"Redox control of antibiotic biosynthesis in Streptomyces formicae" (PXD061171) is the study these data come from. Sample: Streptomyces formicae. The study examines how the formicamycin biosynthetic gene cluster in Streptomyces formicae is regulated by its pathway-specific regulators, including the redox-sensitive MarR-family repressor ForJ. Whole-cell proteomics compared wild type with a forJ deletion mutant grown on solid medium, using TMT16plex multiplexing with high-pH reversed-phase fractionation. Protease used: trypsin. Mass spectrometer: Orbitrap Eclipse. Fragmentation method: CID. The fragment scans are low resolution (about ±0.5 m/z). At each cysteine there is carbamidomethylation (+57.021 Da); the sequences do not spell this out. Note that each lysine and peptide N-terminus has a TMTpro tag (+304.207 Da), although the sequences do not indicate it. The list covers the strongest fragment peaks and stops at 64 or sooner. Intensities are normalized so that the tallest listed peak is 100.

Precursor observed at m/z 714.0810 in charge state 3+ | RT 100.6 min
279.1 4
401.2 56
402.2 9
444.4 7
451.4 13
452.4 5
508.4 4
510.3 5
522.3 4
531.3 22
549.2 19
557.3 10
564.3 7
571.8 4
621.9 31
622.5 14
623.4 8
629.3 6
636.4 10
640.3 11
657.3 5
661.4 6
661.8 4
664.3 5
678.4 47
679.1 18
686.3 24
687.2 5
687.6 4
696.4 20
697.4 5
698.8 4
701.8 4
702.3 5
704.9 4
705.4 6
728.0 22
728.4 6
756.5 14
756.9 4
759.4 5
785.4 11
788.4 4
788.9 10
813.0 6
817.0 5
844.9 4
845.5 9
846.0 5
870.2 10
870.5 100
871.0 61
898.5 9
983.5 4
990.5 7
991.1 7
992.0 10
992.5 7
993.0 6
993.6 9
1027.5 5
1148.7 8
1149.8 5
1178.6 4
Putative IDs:
1. RTPVELLELVGLDPER: high, 99%
Modified residues: only the fixed ones | Molecular formula: C89[13C]7H163N23[15N]2O29 | From protein: Oligopeptide transport system permease protein OppB (KY5_2636, A0A291Q8A5) | Protein positions: 463-478 | Order taken from the database: R1-E5, P14-R16
Peak identities:
401.2: y3 +PER
629.3: y5 +LD
686.3: y6 +G
785.4: y7 +V
898.5: y8 +L
1027.5: y9 +E
444.4: b5^2
557.3: b7^2 +LL
621.9: b8^2 +E
678.4: b9^2 +L
728.0: b10^2 +V
756.5: b11^2 +G
813.0: b12^2 +L
870.5: b13^2 +D
402.2: y3+i
687.2: y6+i